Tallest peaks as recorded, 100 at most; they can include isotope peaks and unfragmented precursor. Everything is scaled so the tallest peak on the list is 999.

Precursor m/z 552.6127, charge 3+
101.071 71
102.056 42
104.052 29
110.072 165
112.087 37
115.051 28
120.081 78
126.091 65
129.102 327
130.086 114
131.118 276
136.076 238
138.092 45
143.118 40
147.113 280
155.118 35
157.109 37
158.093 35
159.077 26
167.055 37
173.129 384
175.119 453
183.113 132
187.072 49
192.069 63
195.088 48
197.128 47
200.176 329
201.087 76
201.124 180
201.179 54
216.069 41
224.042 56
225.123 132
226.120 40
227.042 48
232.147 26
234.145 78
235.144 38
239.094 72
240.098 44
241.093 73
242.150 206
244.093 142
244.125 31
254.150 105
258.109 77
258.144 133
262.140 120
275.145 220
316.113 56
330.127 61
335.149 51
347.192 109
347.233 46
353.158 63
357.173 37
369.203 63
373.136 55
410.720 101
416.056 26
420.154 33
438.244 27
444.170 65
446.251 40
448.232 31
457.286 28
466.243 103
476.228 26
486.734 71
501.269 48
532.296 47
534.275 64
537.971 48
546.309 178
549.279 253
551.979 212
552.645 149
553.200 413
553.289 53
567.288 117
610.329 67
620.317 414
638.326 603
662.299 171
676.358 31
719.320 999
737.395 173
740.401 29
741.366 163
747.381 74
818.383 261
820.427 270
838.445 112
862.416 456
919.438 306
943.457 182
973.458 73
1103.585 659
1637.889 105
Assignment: HGGTITAVTVGGEEAEK, high, 99%
Formula: C69H114N20O27
Backbone bonds with an ion: 11 of 16
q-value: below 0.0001
Source protein: Electron transfer flavoprotein subunit beta (etfB, P94550)
Protein positions: 51-67
Taxon: Bacillus subtilis
Order not shown by the fragments: H1-G2, G3-T4, G12-E14, A15-E16
Fragment matches:
719.320  y7+
638.326  b7+
620.317  b7-H2O+
173.129  internal VT-CO
129.102  y1-H2O+
919.438  y9+
147.113  y1+
820.427  b9-H2O+
818.383  y8+
549.279  b6-H2O+
275.145  b6-H2O++
201.124  internal VT
737.395  b8+
662.299  y6+
110.072  immonium H
244.093  internal GGE
258.144  y2-H2O+
183.113  internal VT-H2O
567.288  b6+
130.086  y1-NH3+
838.445  b9+
347.192  y3+
466.243  b5+
410.720  b9-H2O++
201.087  internal EA
610.329  a7+
353.158  b4+
369.203  b8++
330.127  internal EEA
316.113  internal GEE
373.136  internal GGEE
335.149  b4-H2O+
187.072  internal GE
195.088  b2+
102.056  immonium E
448.232  b5-H2O+
115.051  internal GG
438.244  a5+
159.077  internal GT

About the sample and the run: The origin of the sample is Bacillus subtilis subsp. subtilis str. 168. Enzyme: trypsin. The peptides were measured on Q Exactive.